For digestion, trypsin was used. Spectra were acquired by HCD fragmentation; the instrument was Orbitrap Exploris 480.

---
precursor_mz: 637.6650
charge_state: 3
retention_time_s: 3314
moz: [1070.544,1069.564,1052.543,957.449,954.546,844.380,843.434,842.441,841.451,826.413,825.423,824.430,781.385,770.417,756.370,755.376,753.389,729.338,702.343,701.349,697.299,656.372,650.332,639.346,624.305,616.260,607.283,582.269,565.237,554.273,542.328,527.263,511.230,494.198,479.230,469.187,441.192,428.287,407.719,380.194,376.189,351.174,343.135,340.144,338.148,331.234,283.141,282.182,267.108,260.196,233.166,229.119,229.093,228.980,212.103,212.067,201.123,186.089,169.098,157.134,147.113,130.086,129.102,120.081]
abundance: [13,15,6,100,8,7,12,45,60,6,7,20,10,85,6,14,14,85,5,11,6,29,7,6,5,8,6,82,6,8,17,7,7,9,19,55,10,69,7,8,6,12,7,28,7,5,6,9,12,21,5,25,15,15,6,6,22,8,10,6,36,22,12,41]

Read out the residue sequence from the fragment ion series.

Precursor (3+) at m/z 637.6650: neutral mass 1909.973 Da.

y series | from C-terminus | start H2O + H+ (19.018):
y1 147.113: +128.095 = K
y2 260.196: +113.083 = L/I
y3 331.234: +71.038 = A
y4 428.287: +97.053 = P
y5 542.328: +114.041 = N
y6 656.372: +114.044 = N
y7 770.417: +114.045 = N
y8 841.451: +71.034 = A
y9 954.546: +113.095 = L/I
y10 1069.564: +115.018 = D
The last y ion falls 841.42 short of MH+, which corresponds to residues left unassigned

b series (read from the N-terminus; start 1.007, a proton):
b? 340.144: +339.137 = residues left unassigned
b? 469.187: +129.043 = E
b? 582.269: +113.082 = L/I
b? 729.338: +147.069 = F
b? 957.449: +228.111 = a gap, perhaps D + L/I, or E + V, or M + P
b? 1070.544: +113.095 = L/I

From b 729.338, y 1069.564 and the neutral mass: 113.09 = L/I

Partial sequence: (339.137 Da)ELFLDLANNNPALK. L stands for leucine or isoleucine, which have the same mass.

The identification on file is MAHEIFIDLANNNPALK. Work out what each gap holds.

339.137 Da is MAH, whose residues add up to 339.137.
The whole peptide comes to 1909.972 Da, against 1909.973 measured.

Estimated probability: 0.99
Assigned peaks:
147.113: y1+
260.196: y2+
331.234: y3+
428.287: y4+
542.328: y5+
656.372: y6+
770.417: y7+
841.451: y8+
954.546: y9+
1069.564: y10+
340.144: b3+
469.187: b4+
582.269: b5+
729.338: b6+
957.449: b8+
479.230: b8++
1070.544: b9+
129.102: y1-H2O+
130.086: y1-NH3+
639.346: y6-NH3+
753.389: y7-NH3+
824.430: y8-NH3+
441.192: a4+
554.273: a5+
701.349: a6+
169.098: int(PA)
186.089: int(AN)
201.123: int(ID-CO)
212.103: int(NP)
229.093: int(NN)
229.119: int(ID)
267.108: int(HE)
282.182: int(PAL)
283.141: int(NPA)
338.148: int(AHE)
343.135: int(NNN)
376.189: int(FID)
380.194: int(HEI)
527.263: int(HEIF)
120.081: immonium F